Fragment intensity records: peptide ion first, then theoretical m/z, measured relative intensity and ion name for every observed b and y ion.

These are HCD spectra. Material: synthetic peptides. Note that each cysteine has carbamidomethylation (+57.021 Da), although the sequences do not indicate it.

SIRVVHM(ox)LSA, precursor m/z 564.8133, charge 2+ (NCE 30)
177.087 / 4 = y2; 201.123 / 4 = b2; 290.171 / 2 = y3; 346.714 / 30 = b6^2; 357.224 / 3 = b3; 420.231 / 100 = b7^2; 437.206 / 4 = y4; 456.293 / 1 = b4; 476.773 / 34 = b8^2; 520.289 / 29 = b9^2;
555.361 / 13 = b5; 574.265 / 5 = y5; 692.420 / 23 = b6; 839.456 / 5 = b7; 928.503 / 1 = y8

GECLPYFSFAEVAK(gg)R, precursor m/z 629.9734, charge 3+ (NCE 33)
175.119 / 18 = y1; 187.071 / 31 = b2; 244.651 / 1 = y3^2; 294.185 / 4 = y4^2; 347.102 / 100 = b3; 394.225 / 3 = y6^2; 417.257 / 20 = y2; 460.186 / 11 = b4; 467.759 / 3 = y7^2; 488.294 / 71 = y3;
511.275 / 3 = y8^2; 557.239 / 4 = b5; 584.809 / 5 = y9^2; 587.362 / 68 = y4; 666.341 / 5 = y10^2; 714.867 / 68 = y11^2; 716.405 / 83 = y5; 720.302 / 8 = b6; 771.409 / 15 = y12^2; 787.442 / 93 = y6;
867.371 / 4 = b7; 934.510 / 39 = y7; 954.403 / 5 = b8; 1021.543 / 65 = y8; 1101.471 / 1 = b9; 1168.611 / 53 = y9; 1331.674 / 15 = y10; 1428.727 / 14 = y11

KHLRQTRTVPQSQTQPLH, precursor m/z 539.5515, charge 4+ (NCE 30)
156.077 / 84 = y1; 183.610 / 6 = y3^2; 269.161 / 7 = y2; 298.164 / 11 = y5^2; 362.193 / 6 = y6^2; 366.214 / 100 = y3; 406.579 / 28 = b10^3; 449.265 / 83 = b11^3; 478.276 / 53 = b12^3; 494.272 / 20 = y4;
518.265 / 5 = y9^2; 520.962 / 29 = b13^3; 554.645 / 29 = b14^3; 560.839 / 25 = b9^2; 595.320 / 94 = y5; 597.331 / 14 = b15^3; 630.682 / 8 = y16^3; 673.394 / 79 = b11^2; 676.368 / 60 = y17^3; 716.910 / 63 = b12^2;
723.378 / 10 = y6; 780.940 / 42 = b13^2; 810.410 / 26 = y7; 831.463 / 19 = b14^2; 895.493 / 21 = b15^2

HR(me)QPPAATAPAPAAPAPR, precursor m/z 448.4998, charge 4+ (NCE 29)
175.119 / 4 = y1; 220.634 / 21 = y4^2; 256.153 / 3 = y5^2; 272.172 / 13 = y2; 340.198 / 26 = y7^2; 343.209 / 8 = y3; 351.196 / 4 = b6^2; 386.714 / 8 = b7^2; 403.888 / 1 = b12^3; 436.242 / 3 = b3;
437.238 / 26 = b8^2; 440.262 / 100 = y4; 451.246 / 3 = b14^3; 472.757 / 74 = b9^2; 511.299 / 33 = y5; 521.283 / 22 = b10^2; 556.802 / 80 = b11^2; 582.336 / 32 = y6; 605.328 / 5 = b12^2; 640.847 / 7 = b13^2;
679.389 / 31 = y7; 701.384 / 1 = b6; 750.426 / 3 = y8; 772.421 / 6 = b7; 873.469 / 5 = b8; 944.506 / 25 = b9; 1112.596 / 5 = b11

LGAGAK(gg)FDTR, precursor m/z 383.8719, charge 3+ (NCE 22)
171.113 / 29 = b2; 175.119 / 4 = y1; 242.150 / 6 = b3; 269.635 / 4 = y4^2; 276.167 / 74 = y2; 299.171 / 3 = b4; 306.677 / 7 = b6^2; 370.208 / 9 = b5; 390.704 / 17 = y5^2; 391.194 / 40 = y3;
426.222 / 17 = y6^2; 437.725 / 3 = b8^2; 454.733 / 43 = y7^2; 490.251 / 74 = y8^2; 518.762 / 100 = y9^2; 538.262 / 71 = y4; 612.346 / 4 = b6; 780.400 / 14 = y5; 851.437 / 3 = y6; 908.458 / 7 = y7

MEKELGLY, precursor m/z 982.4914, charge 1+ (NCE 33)
182.081 / 4 = y1; 261.090 / 13 = b2; 295.165 / 5 = y2; 389.185 / 21 = b3; 518.228 / 100 = b4; 631.312 / 42 = b5; 688.333 / 29 = b6; 722.408 / 20 = y6; 801.417 / 31 = b7; 851.451 / 4 = y7